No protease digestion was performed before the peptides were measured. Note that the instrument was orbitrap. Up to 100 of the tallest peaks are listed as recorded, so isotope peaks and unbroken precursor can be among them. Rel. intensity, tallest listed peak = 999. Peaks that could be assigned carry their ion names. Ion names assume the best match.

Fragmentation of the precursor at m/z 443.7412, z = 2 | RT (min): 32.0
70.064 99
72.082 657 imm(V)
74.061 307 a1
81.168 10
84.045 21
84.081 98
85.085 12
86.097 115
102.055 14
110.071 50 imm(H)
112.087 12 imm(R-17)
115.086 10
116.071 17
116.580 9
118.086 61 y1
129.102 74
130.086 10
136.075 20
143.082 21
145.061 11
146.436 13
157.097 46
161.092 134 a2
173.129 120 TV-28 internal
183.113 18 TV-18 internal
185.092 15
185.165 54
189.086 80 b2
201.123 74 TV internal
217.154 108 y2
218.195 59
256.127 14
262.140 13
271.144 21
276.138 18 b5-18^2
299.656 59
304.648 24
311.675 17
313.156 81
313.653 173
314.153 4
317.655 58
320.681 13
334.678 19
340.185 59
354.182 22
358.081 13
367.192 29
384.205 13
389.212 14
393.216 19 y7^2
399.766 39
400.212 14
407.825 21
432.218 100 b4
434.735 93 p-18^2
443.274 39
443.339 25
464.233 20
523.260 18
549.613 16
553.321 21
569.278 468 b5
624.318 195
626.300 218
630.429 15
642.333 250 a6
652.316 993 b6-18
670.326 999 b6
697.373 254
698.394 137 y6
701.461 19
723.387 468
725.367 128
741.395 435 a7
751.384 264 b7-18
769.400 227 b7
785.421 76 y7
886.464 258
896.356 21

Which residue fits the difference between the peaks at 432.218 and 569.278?
The interval measures 137.060 and matches histidine (H), residue mass 137.059.

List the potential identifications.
{"TSSRHTVV": "99%"}

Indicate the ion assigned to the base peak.
m/z 670.326 is assigned as b6, that is, the first 6 residues (TSSRHT), charge 1+.

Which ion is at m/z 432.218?
Peak m/z 432.218 -> b4: the first 4 residues (TSSR), charge 1+.